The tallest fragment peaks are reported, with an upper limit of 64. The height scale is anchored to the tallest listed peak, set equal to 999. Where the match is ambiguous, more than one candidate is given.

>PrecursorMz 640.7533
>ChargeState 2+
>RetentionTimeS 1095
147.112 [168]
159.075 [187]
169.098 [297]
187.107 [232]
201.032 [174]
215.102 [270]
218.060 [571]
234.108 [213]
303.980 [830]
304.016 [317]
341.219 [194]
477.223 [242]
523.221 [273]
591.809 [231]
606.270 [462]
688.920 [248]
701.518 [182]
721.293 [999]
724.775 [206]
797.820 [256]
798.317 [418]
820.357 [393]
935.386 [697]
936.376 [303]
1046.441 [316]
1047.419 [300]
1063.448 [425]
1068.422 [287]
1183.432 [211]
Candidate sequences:
- GC(+57.02)QDVDEC(+57.02)AAR 99%
Modifications: carbamidomethylation on C2 and carbamidomethylation on C8 | Precursor error: -0.1 ppm | Share of listed intensity explained: 46% | Bond coverage: 6 of 10 | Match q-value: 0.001 | Source protein: Fibrillin 3 (FBN3, F1MZD0) | Species: Bos taurus | Order not shown by the fragments: G1-C2, C8-R11
Peak assignments: int(DV-CO) = 187.107; int(DV) = 215.102; b2 = 218.060; y4 = 477.223; y9-H2O++ = 523.221; y5 = 606.270; y6 = 721.293; y7 = 820.357; y8 = 935.386; y9 = 1063.448

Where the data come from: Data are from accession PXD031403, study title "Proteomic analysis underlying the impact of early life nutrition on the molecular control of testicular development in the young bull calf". Origin (species): Bos taurus. Experimental condition: material: testes parenchyma. Digested with trypsin. Tandem mass spectra were obtained on Q Exactive by means of HCD fragmentation.